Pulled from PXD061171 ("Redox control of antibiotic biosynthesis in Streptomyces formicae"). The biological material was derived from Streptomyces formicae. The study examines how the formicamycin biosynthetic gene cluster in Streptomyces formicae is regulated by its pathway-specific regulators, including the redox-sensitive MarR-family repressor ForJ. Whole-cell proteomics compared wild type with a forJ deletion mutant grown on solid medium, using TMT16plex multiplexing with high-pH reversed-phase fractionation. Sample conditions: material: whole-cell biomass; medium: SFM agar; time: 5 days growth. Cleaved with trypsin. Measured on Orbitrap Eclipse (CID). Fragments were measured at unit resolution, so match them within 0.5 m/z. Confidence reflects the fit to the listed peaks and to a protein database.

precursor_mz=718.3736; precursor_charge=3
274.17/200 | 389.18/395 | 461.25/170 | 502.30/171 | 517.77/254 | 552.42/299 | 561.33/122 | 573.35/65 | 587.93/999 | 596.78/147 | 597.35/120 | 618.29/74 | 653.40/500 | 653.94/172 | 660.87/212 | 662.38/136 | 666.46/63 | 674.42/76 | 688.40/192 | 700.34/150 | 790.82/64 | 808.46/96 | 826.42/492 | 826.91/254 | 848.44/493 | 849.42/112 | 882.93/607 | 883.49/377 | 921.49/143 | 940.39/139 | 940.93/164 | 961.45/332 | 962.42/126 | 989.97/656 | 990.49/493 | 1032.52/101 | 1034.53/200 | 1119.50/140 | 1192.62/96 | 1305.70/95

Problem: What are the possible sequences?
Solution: (+304.21)-EASSELLSAIC(+57.02)DALDVR (confidence 99%)

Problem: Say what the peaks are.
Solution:
274.17 → y2
389.18 → y3
461.25 → b6 2+
502.30 → y4
517.77 → b7 2+
552.42 → b8-H2O 2+
561.33 → b8 2+
573.35 → y5
587.93 → b9-H2O 2+
596.78 → b9 2+
653.40 → b10 2+
688.40 → y6
790.82 → b12 2+
808.46 → b5
826.42 → b13 2+
848.44 → y7
849.42 → y7 isotope
882.93 → b14 2+
921.49 → b6
940.93 → b15 2+
961.45 → y8
962.42 → y8 isotope
989.97 → b16 2+
1032.52 → y9
1034.53 → b7
1119.50 → y10
1192.62 → b9
1305.70 → b10

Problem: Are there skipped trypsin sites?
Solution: Count: 0.

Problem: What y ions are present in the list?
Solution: y2, y3, y4, y5, y6, y7, y8, y9 and y10.

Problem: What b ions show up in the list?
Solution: b5, b6, b7, b8, b9, b10, b12, b13, b14, b15 and b16.

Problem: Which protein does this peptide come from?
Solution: Helix-turn-helix transcriptional regulator (J4032_08940, A0ABY3WHK5), residues 46 to 62 (shared; other genes: 1).